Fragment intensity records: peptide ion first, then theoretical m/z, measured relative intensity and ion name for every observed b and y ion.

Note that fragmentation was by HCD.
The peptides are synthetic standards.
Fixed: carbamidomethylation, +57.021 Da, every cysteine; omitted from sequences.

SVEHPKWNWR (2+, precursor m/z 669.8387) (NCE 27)
175.119,12 "y1"
187.108,6 "b2"
443.738,4 "y6++"
453.209,31 "b4"
512.267,42 "y7++"
576.789,20 "y8++"
661.320,43 "y4"
789.415,5 "y5"
886.468,100 "y6"
1023.527,8 "y7"
1152.570,5 "y8"

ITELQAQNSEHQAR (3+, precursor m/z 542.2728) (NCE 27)
175.119,4 "y1"
215.139,45 "b2"
246.156,5 "y2"
256.140,2 "y4++"
320.662,1 "y5++"
344.182,17 "b3"
364.178,2 "y6++"
374.215,7 "y3"
421.199,6 "y7++"
457.266,4 "b4"
485.228,8 "y8++"
511.274,10 "y4"
520.747,49 "y9++"
584.776,45 "y10++"
640.316,4 "y5"
641.318,62 "y11++"
656.361,1 "b6"
705.840,100 "y12++"
725.850,1 "b13++"
727.348,6 "y6"
756.363,81 "y13++"
784.420,1 "b7"
841.391,9 "y7"
969.450,6 "y8"
1040.487,8 "y9"
1168.545,2 "y10"
1281.629,1 "y11"

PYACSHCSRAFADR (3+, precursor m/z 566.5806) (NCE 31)
175.119,13 "y1"
261.123,13 "b2"
332.160,5 "b3"
411.714,1 "y7++"
491.730,3 "y8++"
508.251,1 "y4"
560.259,7 "y9++"
579.289,1 "y5"
603.775,11 "y10++"
683.791,29 "y11++"
719.309,100 "y12++"
762.311,5 "b13++"
800.841,62 "y13++"

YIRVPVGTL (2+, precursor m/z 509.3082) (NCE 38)
132.102,87 "y1"
233.150,41 "y2"
266.666,8 "b4++"
277.155,12 "b2"
290.171,3 "y3"
315.192,37 "b5++"
364.726,2 "b6++"
371.235,4 "y7++"
393.237,2 "b7++"
433.256,100 "b3"
443.761,1 "b8++"
486.292,6 "y5"
532.324,85 "b4"
585.361,2 "y6"
629.377,18 "b5"
728.445,61 "b6"
741.462,52 "y7"
785.467,94 "b7"
854.546,9 "y8"
886.515,15 "b8"

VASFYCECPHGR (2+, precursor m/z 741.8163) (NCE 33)
171.113,48 "b2"
175.119,15 "y1"
232.140,41 "y2"
258.145,39 "b3"
369.199,12 "y3"
405.213,3 "b4"
458.182,12 "y7++"
466.252,76 "y4"
539.713,24 "y8++"
613.247,11 "y9++"
626.283,51 "y5"
656.763,19 "y10++"
692.282,5 "y11++"
755.325,43 "y6"
915.356,100 "y7"
1078.419,88 "y8"
1225.488,20 "y9"
1251.492,3 "b10"
1312.520,36 "y10"
1383.557,8 "y11"

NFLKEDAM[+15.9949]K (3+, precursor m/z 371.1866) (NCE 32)
147.113,100 "y1"
262.119,4 "b2"
294.148,36 "y2"
365.185,39 "y3"
369.179,61 "y6++"
425.721,25 "y7++"
480.212,29 "y4"
499.255,10 "y8++"
609.255,63 "y5"
737.350,20 "y6"

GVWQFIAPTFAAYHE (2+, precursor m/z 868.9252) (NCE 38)
148.060,5 "y1"
157.097,7 "b2"
285.119,100 "y2"
343.176,14 "b3"
448.183,42 "y3"
471.235,11 "b4"
519.220,28 "y4"
590.257,21 "y5"
618.303,12 "b5"
737.325,15 "y6"
838.373,10 "y7"
935.426,62 "y8"
1006.463,29 "y9"
1119.547,15 "y10"
1266.615,8 "y11"

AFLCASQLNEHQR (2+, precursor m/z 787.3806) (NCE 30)
175.119,19 "y1"
219.113,76 "b2"
303.178,25 "y2"
332.197,35 "b3"
440.236,23 "y3"
569.279,24 "y4"
621.786,38 "y10++"
683.322,56 "y5"
796.406,48 "y6"
924.465,35 "y7"
1011.497,100 "y8"
1082.534,90 "y9"
1242.564,65 "y10"
1355.648,11 "y11"

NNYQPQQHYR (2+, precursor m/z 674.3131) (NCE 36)
175.119,23 "y1"
229.093,45 "b2"
392.156,34 "b3"
414.709,8 "y6++"
603.300,10 "y4"
828.411,100 "y6"
956.470,19 "y7"

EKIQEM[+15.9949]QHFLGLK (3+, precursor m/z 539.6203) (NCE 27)
147.113,20 "y1"
258.145,6 "b2"
260.197,2 "y2"
317.218,8 "y3"
357.719,6 "y6++"
371.229,11 "b3"
388.186,1 "b6++"
421.748,1 "y7++"
430.302,7 "y4"
495.266,11 "y8++"
499.287,2 "b4"
520.745,5 "b8++"
559.787,23 "y9++"
577.371,14 "y5"
594.279,3 "b9++"
623.816,38 "y10++"
628.330,3 "b5"
650.821,2 "b10++"
679.332,10 "b11++"
680.358,100 "y11++"
714.430,9 "y6"
735.874,9 "b12++"
744.406,2 "y12++"
775.365,1 "b6"
842.488,3 "y7"
903.424,1 "b7"
989.524,1 "y8"
1118.566,4 "y9"

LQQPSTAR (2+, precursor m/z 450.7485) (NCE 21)
175.119,12 "y1"
242.150,79 "b2"
330.177,8 "y6++"
370.208,43 "b3"
394.206,14 "y7++"
434.236,3 "y4"
531.289,99 "y5"
659.347,100 "y6"

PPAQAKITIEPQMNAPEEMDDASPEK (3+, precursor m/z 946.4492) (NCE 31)
147.113,8 "y1"
266.150,5 "b3"
373.208,39 "y3"
394.208,10 "b4"
460.240,20 "y4"
465.246,8 "b5"
525.303,7 "b10++"
531.277,18 "y5"
573.830,11 "b11++"
593.341,16 "b6"
624.258,35 "y11++"
637.859,18 "b12++"
646.304,13 "y6"
703.379,14 "b13++"
706.425,8 "b7"
760.401,12 "b14++"
761.331,8 "y7"
795.919,17 "b15++"
807.472,14 "b8"
892.372,11 "y8"
894.874,17 "y16++"
920.556,14 "b9"
1021.414,14 "y9"
1049.599,61 "b10"
1150.457,8 "y10"
1247.510,100 "y11"
1318.547,21 "y12"
1432.590,20 "y13"